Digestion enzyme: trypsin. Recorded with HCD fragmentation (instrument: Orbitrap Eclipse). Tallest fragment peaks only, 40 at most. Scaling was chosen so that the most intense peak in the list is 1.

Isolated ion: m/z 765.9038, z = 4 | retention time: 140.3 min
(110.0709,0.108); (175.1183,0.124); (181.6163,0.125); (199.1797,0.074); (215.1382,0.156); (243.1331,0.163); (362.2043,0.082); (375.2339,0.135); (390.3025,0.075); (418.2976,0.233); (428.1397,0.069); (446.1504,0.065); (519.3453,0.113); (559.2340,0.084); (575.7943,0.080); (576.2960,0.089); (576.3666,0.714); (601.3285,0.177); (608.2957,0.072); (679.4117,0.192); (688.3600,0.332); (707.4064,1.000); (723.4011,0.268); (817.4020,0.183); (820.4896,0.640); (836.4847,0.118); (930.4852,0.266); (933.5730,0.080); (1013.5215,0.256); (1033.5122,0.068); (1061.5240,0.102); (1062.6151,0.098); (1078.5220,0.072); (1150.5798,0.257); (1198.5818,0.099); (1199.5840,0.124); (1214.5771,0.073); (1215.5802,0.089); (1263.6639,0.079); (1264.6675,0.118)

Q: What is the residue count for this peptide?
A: Number of residues: 24.

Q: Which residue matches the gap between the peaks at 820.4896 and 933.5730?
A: gap=113.0834; residue=leucine or isoleucine (L/I); residue mass=113.0841

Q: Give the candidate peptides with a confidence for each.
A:
* [+304.2071]-ITGMLLEIDNSELLHM[+15.9949]LESPESLR: 95%

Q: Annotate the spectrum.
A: 175.1183 [y1] | 375.2339 [y3] | 601.3285 [y5] | 688.3600 [y6] | 817.4020 [y7] | 930.4852 [y8] | 1214.5771 [y10] | 418.2976 [b1] | 519.3453 [b2] | 576.3666 [b3] | 707.4064 [b4] | 820.4896 [b5] | 933.5730 [b6] | 1062.6151 [b7] | 1013.5215 [y9-CH4SO] | 1150.5798 [y10-CH4SO] | 1263.6639 [y11-CH4SO] | 390.3025 [a1] | 679.4117 [a4] | 215.1382 [int(LE-CO)] | 243.1331 [int(LE)] | 446.1504 [int(DNSE)] | 110.0709 [immonium H] | 1215.5802 [y10 M+1] | 1264.6675 [y11-CH4SO M+1]

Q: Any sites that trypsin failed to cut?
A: Count: 0.

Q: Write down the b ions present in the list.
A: b1, b2, b3, b4, b5, b6 and b7.